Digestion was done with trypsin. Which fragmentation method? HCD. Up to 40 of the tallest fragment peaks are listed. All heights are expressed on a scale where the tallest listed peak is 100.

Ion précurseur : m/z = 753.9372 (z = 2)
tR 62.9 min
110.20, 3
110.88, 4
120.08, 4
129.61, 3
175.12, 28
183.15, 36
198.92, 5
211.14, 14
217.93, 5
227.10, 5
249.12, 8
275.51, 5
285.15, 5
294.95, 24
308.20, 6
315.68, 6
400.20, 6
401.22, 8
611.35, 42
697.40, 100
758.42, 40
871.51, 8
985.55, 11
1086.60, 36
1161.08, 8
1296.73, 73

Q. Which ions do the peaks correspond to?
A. 120.08 immonium F | 175.12 y1 | 183.15 a2 | 211.14 b2 | 227.10 int(PE) | 308.20 b3 | 401.22 y3 | 611.35 y5 | 697.40 y12++ | 758.42 y6 | 871.51 y7 | 985.55 y8 | 1086.60 y9 | 1296.73 y11

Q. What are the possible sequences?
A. IPPITNIFPLPER
Assignment confidence: 99%

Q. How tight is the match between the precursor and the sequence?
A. The m/z should be 753.9376 in theory, so the error is -0.5 ppm.